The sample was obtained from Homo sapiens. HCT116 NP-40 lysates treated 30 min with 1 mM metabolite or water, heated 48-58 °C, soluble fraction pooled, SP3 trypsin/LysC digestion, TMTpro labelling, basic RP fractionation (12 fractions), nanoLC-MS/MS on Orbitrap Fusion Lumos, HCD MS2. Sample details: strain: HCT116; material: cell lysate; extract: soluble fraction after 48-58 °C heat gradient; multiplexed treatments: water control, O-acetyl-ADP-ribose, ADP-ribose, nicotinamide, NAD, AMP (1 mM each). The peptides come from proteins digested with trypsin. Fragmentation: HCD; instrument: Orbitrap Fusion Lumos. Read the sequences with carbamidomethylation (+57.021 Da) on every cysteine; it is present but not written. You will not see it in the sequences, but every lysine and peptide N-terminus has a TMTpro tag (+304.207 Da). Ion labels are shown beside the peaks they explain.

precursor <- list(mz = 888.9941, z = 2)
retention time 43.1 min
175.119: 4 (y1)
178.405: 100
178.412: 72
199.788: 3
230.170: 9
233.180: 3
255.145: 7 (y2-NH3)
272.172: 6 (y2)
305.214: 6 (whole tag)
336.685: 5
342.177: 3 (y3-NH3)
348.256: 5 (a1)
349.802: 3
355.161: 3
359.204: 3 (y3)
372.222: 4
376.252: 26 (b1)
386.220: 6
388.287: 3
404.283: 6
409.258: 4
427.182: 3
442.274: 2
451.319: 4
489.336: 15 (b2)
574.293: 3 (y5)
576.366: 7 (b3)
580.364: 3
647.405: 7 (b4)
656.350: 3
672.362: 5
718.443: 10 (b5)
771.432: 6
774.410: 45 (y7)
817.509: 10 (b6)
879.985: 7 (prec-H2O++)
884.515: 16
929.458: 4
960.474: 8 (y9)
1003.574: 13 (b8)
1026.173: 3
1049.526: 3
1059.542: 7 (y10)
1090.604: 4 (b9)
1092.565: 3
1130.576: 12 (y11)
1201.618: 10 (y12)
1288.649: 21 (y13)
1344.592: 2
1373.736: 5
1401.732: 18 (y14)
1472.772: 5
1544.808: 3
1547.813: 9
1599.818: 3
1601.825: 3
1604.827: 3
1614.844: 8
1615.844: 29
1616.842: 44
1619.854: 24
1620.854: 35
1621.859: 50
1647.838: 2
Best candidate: ALSAAVADSLTNSPR
Match probability: 0.99
Elemental formula: C69[13C]7H130N20[15N]2O26
Monoisotopic mass: 1775.9702 Da
Mass error: +1.9 ppm
Share of listed intensity explained: 34%
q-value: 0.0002
From protein: Genetic suppressor element 1 (GSE1, Q14687)